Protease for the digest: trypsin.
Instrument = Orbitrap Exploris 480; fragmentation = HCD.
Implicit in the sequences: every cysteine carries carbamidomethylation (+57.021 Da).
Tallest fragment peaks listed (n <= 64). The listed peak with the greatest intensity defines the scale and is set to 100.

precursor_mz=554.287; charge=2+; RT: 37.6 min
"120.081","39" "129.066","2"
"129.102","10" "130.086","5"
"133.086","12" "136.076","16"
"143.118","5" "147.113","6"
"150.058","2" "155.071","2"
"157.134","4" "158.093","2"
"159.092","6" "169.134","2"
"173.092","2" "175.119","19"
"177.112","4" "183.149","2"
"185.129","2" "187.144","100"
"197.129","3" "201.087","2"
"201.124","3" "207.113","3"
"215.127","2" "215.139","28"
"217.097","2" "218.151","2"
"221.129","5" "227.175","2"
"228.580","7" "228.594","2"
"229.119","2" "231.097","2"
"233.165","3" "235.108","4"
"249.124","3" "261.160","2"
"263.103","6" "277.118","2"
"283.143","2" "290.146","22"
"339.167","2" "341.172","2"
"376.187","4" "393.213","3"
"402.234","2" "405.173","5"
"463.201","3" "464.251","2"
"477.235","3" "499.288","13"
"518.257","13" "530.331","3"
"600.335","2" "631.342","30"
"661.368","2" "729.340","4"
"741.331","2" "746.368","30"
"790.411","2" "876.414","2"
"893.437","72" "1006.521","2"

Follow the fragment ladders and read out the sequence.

The precursor ion at m/z 554.287 carries charge 2+, so its neutral mass is 1106.559 Da.

From a start of water plus a proton (19.018), the y ions read from the C-terminal end:
y1 175.119: +156.101 = R
y2 290.146: +115.027 = D
y3 405.173: +115.027 = D
y4 518.257: +113.084 = L/I
y5 631.342: +113.085 = L/I
y6 746.368: +115.026 = D
y7 893.437: +147.069 = F
y8 1006.521: +113.084 = L/I
Going from the last y ion to the whole peptide (MH+): 101.05 = T

From the N-terminus, the b series, with one proton (1.007) as its origin:
b2 215.139: +214.132 = tentatively L/I + T, order unknown
b4 477.235: +262.096 = tentatively D + F, or M + M, order unknown

Sequence matched: TLFDILDDR (theoretical mass 1106.561 Da). Note that the steps do not separate L from I.

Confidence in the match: confident
Fragment assignments:
120.08 imm. F
158.09 y1-17
175.12 y1
187.14 a2
197.13 b2-18
201.12 internal-DI-28
215.14 b2
227.18 internal-IL
229.12 internal-DI
233.17 internal-LF-28
235.11 internal-FD-28
261.16 internal-LF
263.10 internal-FD
290.15 y2
376.19 internal-LFD
405.17 y3
477.24 b4
518.26 y4
631.34 y5
729.34 y6-17
746.37 y6
876.41 y7-17
893.44 y7
1006.52 y8